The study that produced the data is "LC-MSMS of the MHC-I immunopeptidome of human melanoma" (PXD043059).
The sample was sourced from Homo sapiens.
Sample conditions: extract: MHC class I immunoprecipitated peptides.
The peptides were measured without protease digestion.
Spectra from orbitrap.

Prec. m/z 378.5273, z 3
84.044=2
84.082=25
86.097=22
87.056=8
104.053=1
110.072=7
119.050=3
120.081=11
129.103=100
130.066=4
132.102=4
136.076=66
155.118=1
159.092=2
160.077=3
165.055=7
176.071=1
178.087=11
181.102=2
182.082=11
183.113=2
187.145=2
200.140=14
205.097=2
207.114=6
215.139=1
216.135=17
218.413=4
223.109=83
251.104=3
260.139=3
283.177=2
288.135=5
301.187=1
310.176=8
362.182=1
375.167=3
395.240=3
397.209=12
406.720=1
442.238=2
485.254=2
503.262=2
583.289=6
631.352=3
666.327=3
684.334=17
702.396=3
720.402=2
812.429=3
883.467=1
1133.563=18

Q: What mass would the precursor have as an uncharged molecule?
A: In daltons, 1132.560, from (m/z − 1.00728) × 3.

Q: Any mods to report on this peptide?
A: No modifications to list.

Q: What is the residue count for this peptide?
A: Residues: 9.

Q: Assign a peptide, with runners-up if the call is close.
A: SYAKTWSKY, 99%

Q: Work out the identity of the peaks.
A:
84.082 imm K-NH3
136.076 imm Y
159.092 imm W
182.082 y1
200.140 internal-AK
216.135 internal-SK
223.109 a2
251.104 b2
260.139 internal-TW-CO
283.177 internal-AKT-H2O
288.135 internal-TW
301.187 internal-AKT
310.176 y2
375.167 internal-TWS
397.209 y3
406.720 y6^2
442.238 y7^2
503.262 internal-KTWS
583.289 y4
666.327 y5-H2O
684.334 y5
812.429 y6
883.467 y7
1133.563 precursor

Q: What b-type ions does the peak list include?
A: b2.

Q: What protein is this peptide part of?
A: Rho GTPase-activating protein 29 (ARHGAP29, Q52LW3), residues 210 to 218.